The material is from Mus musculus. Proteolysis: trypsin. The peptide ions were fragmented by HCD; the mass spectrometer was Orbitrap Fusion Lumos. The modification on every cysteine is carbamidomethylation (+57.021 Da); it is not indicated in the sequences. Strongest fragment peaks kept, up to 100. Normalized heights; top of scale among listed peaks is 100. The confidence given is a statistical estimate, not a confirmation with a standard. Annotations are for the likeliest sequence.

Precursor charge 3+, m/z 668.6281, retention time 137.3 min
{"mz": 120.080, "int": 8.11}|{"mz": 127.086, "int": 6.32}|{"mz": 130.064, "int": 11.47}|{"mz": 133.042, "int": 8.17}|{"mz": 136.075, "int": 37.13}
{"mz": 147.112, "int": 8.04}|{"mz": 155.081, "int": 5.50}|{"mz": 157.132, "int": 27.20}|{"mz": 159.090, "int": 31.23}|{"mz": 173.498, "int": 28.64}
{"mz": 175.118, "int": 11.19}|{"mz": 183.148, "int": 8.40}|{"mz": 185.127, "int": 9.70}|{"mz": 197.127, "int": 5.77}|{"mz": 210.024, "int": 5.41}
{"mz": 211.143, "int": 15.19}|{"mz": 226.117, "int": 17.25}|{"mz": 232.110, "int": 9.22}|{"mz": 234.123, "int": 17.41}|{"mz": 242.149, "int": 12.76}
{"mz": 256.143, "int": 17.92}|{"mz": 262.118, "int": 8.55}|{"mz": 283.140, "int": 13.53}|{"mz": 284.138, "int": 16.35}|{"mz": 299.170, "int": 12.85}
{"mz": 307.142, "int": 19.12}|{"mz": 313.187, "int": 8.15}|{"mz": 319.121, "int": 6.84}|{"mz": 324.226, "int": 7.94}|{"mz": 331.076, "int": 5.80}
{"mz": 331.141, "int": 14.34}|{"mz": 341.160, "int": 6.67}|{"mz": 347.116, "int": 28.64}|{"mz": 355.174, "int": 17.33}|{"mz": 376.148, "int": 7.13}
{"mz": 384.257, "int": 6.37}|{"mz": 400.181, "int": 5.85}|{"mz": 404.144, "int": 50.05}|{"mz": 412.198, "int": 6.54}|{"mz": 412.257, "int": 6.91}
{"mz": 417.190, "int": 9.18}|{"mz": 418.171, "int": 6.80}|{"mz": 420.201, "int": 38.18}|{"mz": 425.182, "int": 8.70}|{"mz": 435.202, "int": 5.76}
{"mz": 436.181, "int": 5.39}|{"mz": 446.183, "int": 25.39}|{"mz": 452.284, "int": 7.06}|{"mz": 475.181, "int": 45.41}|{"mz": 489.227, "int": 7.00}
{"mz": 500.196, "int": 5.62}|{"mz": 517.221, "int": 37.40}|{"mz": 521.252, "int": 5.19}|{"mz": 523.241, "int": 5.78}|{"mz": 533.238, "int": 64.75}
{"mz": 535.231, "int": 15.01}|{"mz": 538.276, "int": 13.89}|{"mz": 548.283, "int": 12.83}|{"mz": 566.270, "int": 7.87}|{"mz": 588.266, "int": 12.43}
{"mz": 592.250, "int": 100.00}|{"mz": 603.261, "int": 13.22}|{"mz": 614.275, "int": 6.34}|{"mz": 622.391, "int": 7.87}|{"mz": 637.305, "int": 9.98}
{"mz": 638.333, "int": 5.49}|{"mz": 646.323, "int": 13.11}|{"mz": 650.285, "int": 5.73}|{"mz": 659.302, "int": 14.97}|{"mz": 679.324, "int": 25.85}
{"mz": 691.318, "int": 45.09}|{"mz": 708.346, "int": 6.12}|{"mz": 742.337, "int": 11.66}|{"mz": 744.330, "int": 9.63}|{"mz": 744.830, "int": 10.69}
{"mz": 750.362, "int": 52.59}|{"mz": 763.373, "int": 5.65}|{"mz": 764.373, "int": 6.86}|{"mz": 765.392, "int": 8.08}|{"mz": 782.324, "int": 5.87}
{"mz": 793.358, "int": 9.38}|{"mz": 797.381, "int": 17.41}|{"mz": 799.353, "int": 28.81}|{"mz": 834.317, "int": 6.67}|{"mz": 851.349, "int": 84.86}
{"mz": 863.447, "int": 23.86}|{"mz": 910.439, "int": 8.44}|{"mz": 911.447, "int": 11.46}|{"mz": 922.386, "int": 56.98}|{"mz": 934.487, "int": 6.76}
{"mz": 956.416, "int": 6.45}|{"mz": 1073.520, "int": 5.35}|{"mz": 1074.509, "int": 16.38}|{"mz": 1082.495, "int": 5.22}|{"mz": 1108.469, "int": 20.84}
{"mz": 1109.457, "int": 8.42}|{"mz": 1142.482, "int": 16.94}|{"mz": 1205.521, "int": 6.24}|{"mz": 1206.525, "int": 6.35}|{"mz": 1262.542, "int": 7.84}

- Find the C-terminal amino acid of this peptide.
  Arginine (R)

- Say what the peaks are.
  175.118: y1+
420.201: y3+
535.231: y4+
592.250: y5+
691.318: y6+
851.349: y7+
922.386: y8+
1108.469: y9+
1205.521: y10+
603.261: y10++
1262.542: y11+
744.330: y13++
347.116: b2+
446.183: b3+
517.221: b4+
614.275: b5+
742.337: b6+
799.353: b7+
1082.495: b9+
834.317: y7-NH3+
782.324: b7-NH3+
319.121: a2+
489.227: a4+
283.140: int(PQG)
331.141: int(CVA)
341.160: int(GPW)
355.174: int(PWA)
412.198: int(GPWA)
566.270: int(PQGPW)
637.305: int(PQGPWA)
133.042: Imm-C(cam)
159.090: Imm-W
744.830: y13++ 13C
1206.525: y10+ 13C

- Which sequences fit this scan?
  1. WCVAPQGPWACVGDMNR	99%
Likely interfering peptide: AIGAVPLIQGEYM[Oxidation]IPCEK [z=3] - y1+ 147.112, b2+ 185.127, b3+ 242.149, b4+ 313.187, b5+ 412.257, y4+ 533.238, b7+ 622.391, y5+ 646.323, y6+ 793.358, y7+ 956.416, y9+ 1142.482